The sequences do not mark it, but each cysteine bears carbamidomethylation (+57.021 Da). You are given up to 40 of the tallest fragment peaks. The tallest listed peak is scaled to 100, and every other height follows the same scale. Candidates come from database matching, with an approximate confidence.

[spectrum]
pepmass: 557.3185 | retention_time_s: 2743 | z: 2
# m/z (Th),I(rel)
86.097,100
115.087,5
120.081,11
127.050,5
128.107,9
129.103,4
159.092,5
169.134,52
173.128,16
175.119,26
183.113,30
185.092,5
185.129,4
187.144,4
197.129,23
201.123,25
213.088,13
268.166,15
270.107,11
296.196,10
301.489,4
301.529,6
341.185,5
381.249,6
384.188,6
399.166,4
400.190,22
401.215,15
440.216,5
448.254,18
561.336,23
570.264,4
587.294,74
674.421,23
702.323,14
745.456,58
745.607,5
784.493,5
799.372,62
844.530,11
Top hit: GDPVALLTTAR (confidence 0.99)
Elemental formula: C48H84N14O16
Error: +3.1 ppm
Cleavages seen: 6 of 10
Protein's organism: Streptomyces peucetius
Measured neutral mass: 1112.622 Da
Residues whose order the peaks leave open: G1-P3, T8-A10
Peak annotations: 86.10 [Imm-L/I], 745.46 [y7], 175.12 [y1], 561.34 [y5], 674.42 [y6], 448.25 [y4], 268.17 [int. PVA], 844.53 [y8], 270.11 [b3], 381.25 [int. PVAL], 440.22 [b5]
Probable second peptide in the scan: VTIPDWPER (2+, m/z 556.79): 201.12 [b2], 401.22 [y3], 587.29 [y4], 702.32 [y5], 799.37 [y6]

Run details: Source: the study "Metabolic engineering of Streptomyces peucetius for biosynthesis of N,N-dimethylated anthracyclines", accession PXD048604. Sample species: Streptomyces peucetius subsp. caesius. The sample was digested using trypsin. These are HCD spectra acquired on Q Exactive HF.